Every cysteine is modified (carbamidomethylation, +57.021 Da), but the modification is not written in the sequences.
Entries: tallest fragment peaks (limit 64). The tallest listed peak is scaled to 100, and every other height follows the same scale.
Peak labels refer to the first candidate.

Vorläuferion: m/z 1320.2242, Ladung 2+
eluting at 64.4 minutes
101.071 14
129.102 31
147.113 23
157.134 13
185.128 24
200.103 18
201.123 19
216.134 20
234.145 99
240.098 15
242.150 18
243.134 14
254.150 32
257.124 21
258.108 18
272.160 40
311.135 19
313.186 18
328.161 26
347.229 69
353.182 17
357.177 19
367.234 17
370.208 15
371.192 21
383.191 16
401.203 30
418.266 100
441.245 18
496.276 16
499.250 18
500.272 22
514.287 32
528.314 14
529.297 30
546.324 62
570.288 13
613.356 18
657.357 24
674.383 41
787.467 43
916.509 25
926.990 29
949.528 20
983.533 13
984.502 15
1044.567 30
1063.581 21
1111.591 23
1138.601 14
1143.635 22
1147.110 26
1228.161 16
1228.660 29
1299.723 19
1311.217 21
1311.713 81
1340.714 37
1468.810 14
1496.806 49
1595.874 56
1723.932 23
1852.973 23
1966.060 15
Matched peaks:
imm. Q	101.07
y1-H2O	129.10
y1	147.11
a2	157.13
b2	185.13
internal QA	200.10
internal SL	201.12
y2-H2O	216.13
y2	234.15
internal QE-H2O	240.10
internal LQ	242.15
internal LE	243.13
b3-H2O	254.15
internal QQ	257.12
internal QE	258.11
b3	272.16
internal QAI	313.19
internal QQA	328.16
y3	347.23
internal QEL-H2O	353.18
internal VQE	357.18
b4-H2O	367.23
internal LQQ	370.21
internal QEL	371.19
internal ASLE	401.20
y4	418.27
internal LQQA	441.25
b5-H2O	496.28
internal QELQ	499.25
b5	514.29
y5-H2O	528.31
y5-NH3	529.30
y5	546.32
b6	613.36
y6-NH3	657.36
y6	674.38
y7	787.47
y8	916.51
b17 2+	926.99
y17 2+	949.53
b18 2+	983.53
b9	984.50
y9	1044.57
y19 2+	1063.58
b20 2+	1111.59
b21-NH3 2+	1138.60
y10	1143.64
b21 2+	1147.11
y22 2+	1228.16
y22 2+ iso1	1228.66
y12	1299.72
precursor-H2O 2+	1311.22
precursor-NH3 2+	1311.71
b12	1340.71
a14	1468.81
b14	1496.81
b15	1595.87
b16	1723.93
b17	1852.97
b18	1966.06
Match: IASLEVENQSLRGVVQELQQAISK (0.99)
Protein: Elongation factor 1-delta (EEF1D, P29692)
Position in protein: 84-107
Observed mass: 2638.434 Da

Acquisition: Sample from Homo sapiens. Experimental condition: strain: HEK293; material: cells; extract: total proteome; method: SILAC labelling; fraction: 04. The enzyme used for digestion was trypsin. These are HCD spectra.